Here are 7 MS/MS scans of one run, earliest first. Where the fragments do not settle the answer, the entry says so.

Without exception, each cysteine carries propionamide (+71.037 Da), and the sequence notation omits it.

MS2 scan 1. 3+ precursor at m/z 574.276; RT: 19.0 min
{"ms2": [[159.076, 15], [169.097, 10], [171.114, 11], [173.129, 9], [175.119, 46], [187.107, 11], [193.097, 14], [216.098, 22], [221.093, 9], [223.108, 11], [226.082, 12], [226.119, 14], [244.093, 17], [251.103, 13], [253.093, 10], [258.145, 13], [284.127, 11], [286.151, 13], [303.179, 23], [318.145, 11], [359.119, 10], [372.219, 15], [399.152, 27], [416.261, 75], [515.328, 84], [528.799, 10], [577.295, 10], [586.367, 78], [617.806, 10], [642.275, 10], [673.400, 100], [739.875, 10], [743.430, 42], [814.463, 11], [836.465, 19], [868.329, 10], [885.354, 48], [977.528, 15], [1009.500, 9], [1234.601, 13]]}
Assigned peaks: y(1) = 175.119; y(2) = 303.179; y(3) = 416.261; y(4) = 515.328; y(5) = 586.367; y(6) = 673.400; y(7) = 836.465; y(11) = 1234.601; y(11)^2 = 617.806; b(2) = 244.093; b(3) = 359.119; b(8) = 885.354; y(2)-NH3 = 286.151; b(2)-H2O = 226.082; b(5)-NH3^2 = 284.127; b(8)-NH3 = 868.329; a(2) = 216.098; int SA = 159.076; int PA = 169.097; int AV = 171.114; int YS-CO = 223.108; int YS = 251.103; int SAV = 258.145; int PADD = 399.152
Rank 1: NEDKPADDYSAVLQR
Reliability: very high, 99%

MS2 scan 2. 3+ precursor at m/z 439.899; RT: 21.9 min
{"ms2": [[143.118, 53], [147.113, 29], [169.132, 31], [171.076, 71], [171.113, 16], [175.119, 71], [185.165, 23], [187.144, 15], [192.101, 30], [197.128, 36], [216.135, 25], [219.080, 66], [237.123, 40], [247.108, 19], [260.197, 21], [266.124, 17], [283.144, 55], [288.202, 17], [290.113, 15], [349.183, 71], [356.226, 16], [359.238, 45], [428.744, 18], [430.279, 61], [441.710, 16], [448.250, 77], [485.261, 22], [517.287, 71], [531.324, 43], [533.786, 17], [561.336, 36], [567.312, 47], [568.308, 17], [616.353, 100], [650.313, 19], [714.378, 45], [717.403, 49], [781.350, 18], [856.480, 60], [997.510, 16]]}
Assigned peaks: y(1) = 175.119; y(2) = 288.202; y(3) = 359.238; y(4) = 430.279; y(5) = 531.324; y(8) = 856.480; y(8)^2 = 428.744; a(2) = 219.080
Rank 1: DMSKPDLTAALR
Reliability: very high, 99%

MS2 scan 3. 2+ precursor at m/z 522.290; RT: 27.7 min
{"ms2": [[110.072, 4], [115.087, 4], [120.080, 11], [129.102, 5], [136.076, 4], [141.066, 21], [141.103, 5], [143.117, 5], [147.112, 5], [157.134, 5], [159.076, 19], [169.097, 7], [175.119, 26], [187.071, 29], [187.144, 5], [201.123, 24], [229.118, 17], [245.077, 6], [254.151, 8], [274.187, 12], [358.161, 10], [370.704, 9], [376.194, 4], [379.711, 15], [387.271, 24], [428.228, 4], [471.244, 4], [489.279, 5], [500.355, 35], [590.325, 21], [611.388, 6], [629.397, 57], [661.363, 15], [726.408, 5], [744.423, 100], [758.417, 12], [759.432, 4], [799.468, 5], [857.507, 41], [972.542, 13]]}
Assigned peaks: y(1) = 175.119; y(2) = 274.187; y(3) = 387.271; y(4) = 500.355; y(5) = 629.397; y(6) = 744.423; y(7) = 857.507; y(8) = 972.542; b(2) = 187.071; y(5)-H2O = 611.388; y(6)-H2O = 726.408; a(2) = 159.076; int DL-CO = 201.123; int DL = 229.118; int DE = 245.077; int LDE = 358.161; int LDEL = 471.244
Rank 1: ADLDELLVR
Reliability: very high, 99%

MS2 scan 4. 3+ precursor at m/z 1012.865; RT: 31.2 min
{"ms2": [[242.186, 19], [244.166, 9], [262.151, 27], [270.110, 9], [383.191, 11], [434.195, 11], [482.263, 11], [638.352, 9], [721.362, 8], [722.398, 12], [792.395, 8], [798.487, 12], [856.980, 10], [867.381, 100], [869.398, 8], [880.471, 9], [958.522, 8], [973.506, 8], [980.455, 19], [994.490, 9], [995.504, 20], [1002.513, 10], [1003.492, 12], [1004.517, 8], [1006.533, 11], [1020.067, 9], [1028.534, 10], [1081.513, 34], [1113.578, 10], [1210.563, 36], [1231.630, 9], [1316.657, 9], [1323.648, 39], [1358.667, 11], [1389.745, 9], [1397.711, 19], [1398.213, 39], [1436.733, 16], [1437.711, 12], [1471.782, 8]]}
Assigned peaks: y(2) = 262.151; y(7) = 867.381; y(7)^2 = 434.195; y(8) = 980.455; y(9) = 1081.513; y(10) = 1210.563; y(11) = 1323.648; y(12) = 1436.733; y(25)^2 = 1397.711; b(2) = 242.186; b(16)^2 = 856.980; b(19)-NH3^2 = 1020.067; parent-H2O^3 = 1006.533; int PGD = 270.110; int PGDL = 383.191; int PGDLV = 482.263; y(25)^2 M+1 = 1398.213
Rank 1: LKPGDLVGVNKDSYLILETLPTEYDSR with an M+1 precursor
Reliability: moderate, 75%
Next best: LKPGDLVGVN(deam)KDSYLILETLPTEYDSR (very low, 10%); something else (very low, 15%)

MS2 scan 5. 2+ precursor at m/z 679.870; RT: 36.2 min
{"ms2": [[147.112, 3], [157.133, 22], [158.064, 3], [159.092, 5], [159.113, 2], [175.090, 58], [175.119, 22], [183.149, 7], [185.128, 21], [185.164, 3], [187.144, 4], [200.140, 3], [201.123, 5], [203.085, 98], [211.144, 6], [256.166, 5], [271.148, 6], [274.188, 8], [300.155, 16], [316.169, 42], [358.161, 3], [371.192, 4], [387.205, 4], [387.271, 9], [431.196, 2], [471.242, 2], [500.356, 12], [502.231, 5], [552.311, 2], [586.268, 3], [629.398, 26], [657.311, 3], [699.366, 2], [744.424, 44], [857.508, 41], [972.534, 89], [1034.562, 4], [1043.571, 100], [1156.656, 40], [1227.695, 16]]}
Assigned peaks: y(1) = 175.119; y(2) = 274.188; y(3) = 387.271; y(4) = 500.356; y(5) = 629.398; y(6) = 744.424; y(7) = 857.508; y(8) = 972.534; y(9) = 1043.571; y(10) = 1156.656; y(11) = 1227.695; b(2) = 203.085; b(3) = 316.169; b(4) = 387.205; b(5) = 502.231; a(2) = 175.090; int AL-CO = 157.133; int AL = 185.128; int ALA = 256.166; int LAD = 300.155; int LDE = 358.161; int ALAD = 371.192; int LDEL = 471.242
Rank 1: MALADLDELLVR
Reliability: very high, 99%

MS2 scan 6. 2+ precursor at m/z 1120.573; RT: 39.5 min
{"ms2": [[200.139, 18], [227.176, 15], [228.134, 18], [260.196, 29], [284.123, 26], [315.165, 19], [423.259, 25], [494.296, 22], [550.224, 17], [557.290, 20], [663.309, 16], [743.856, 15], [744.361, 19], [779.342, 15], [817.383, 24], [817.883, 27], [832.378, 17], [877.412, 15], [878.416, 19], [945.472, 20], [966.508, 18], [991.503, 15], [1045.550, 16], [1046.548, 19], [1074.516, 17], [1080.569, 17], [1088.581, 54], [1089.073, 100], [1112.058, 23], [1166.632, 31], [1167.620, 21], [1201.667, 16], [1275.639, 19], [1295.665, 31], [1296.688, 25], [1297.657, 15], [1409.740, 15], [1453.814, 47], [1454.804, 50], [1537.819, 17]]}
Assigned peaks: y(2) = 260.196; y(3) = 423.259; y(4) = 494.296; y(8) = 966.508; y(10) = 1166.632; y(11) = 1295.665; b(2) = 200.139; b(3) = 315.165; b(5) = 557.290; b(7) = 832.378; b(8) = 945.472; b(9) = 1074.516; b(14)^2 = 817.383; b(13)-H2O^2 = 743.856; b(13)-NH3^2 = 744.361; parent-NH3^2 = 1112.058; b(14)^2 M+1 = 817.883
Rank 1: KADLEM(ox)QIESLTEELAYLK
Reliability: very high, 99%

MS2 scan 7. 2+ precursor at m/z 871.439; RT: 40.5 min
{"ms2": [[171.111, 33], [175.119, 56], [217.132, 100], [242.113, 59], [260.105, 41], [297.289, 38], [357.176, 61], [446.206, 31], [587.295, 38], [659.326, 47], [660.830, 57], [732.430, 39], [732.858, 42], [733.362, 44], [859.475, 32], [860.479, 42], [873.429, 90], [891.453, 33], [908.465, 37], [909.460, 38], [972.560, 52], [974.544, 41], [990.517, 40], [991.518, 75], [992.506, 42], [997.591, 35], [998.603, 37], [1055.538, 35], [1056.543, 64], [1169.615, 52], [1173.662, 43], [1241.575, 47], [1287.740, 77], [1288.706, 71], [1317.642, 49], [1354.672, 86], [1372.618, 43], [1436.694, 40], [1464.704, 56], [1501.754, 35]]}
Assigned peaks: y(7) = 908.465; y(8) = 1055.538; b(3) = 242.113; b(5) = 446.206; b(9) = 990.517; y(7)-NH3 = 891.453
Rank 1: SGPFGQLFRPDNFIF
Reliability: moderate, 80%
Next best: something else (very low, 20%)

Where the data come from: Sample species: Mus musculus. The study asks how small extracellular vesicles (exosomes) secreted by C2C12 muscle cells differ between cell states: proliferating myoblasts, quiescent (G0) myoblasts and differentiated myotubes. Exosomes were purified by ultracentrifugation and profiled by LC-MS/MS proteomics. The protease here was trypsin. Instrument: Orbitrap Exploris 240 (fragmentation by HCD).